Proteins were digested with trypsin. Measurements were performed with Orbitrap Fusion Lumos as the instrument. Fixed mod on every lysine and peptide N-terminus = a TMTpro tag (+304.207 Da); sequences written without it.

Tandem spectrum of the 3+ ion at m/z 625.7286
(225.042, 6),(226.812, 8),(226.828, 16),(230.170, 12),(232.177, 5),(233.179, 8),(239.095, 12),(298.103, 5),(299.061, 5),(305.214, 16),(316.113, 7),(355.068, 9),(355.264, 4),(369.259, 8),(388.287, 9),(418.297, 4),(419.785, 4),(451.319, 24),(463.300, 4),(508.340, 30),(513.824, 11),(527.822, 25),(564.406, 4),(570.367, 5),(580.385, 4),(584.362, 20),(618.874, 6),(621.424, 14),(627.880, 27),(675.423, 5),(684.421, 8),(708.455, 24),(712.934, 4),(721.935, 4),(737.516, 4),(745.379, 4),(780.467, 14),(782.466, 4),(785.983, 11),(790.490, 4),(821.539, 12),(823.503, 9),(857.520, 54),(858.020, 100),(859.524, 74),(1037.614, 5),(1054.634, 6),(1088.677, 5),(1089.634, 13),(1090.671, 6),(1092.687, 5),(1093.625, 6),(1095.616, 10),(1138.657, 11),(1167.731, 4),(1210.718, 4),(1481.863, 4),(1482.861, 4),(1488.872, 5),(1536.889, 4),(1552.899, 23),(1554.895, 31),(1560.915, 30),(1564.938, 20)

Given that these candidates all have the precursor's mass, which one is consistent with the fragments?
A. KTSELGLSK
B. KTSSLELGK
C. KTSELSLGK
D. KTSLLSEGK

C, sequence KTSELSLGK. The number of matched b and y ions is 14 for A, 12 for B, 17 for C and 10 for D.

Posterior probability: 0.99
Peaks accounted for:
305.214  whole tag
369.259  b1^2
419.785  b2^2
451.319  y1
463.300  b3^2
508.340  y2
527.822  b4^2
584.362  b5^2
618.874  b6-18^2
621.424  y3
627.880  b6^2
675.423  b7-18^2
684.421  b7^2
708.455  y4
712.934  b8^2
737.516  b1
821.539  y5
1037.614  y7
1054.634  b4
1138.657  y8